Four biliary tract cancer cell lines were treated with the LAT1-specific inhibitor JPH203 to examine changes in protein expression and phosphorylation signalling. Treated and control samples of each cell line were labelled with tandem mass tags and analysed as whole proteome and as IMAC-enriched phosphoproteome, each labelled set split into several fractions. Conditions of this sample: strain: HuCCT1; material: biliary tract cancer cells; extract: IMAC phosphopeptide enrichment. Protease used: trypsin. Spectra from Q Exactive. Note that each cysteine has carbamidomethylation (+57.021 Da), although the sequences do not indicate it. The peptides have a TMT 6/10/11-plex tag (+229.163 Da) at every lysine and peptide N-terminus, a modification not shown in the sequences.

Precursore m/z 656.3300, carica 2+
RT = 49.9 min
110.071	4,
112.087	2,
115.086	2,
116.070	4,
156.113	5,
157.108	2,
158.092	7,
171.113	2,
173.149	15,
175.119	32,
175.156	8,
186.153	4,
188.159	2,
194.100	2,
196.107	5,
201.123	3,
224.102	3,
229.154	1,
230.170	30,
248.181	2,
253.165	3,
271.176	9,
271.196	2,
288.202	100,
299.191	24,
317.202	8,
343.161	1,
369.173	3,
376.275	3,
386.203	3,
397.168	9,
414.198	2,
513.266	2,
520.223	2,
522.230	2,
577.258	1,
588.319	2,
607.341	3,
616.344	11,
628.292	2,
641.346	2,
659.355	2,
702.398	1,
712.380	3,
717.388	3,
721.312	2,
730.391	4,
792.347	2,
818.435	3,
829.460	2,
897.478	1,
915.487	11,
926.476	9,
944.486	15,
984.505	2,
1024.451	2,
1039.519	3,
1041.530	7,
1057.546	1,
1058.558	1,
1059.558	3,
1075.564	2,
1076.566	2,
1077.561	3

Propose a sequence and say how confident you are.
S[Phospho]PTGSAVDIR
Confidence: 99%

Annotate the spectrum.
112.087: immonium R-NH3
157.108: y1-H2O+
158.092: y1-NH3+
171.113: AV internal
175.119: y1+
230.170: intact tag
271.176: y2-NH3+
288.202: y2+
343.161: PTGS internal
369.173: a1+
386.203: y3-NH3+
397.168: b1+
414.198: PTGSA internal
513.266: PTGSAV internal
577.258: b3-H2O+
607.341: prec-H3PO4++
641.346: b5-H3PO4+
712.380: b6-H3PO4+
717.388: y7+
721.312: b5-H2O+
792.347: b6-H2O+
818.435: y8+
897.478: y9-H2O+
915.487: y9+
926.476: b8-H3PO4+
1024.451: b8+

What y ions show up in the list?
y1, y2, y7, y8 and y9.

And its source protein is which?
Neuroblast differentiation-associated protein AHNAK (AHNAK, Q09666), residues 216 to 225.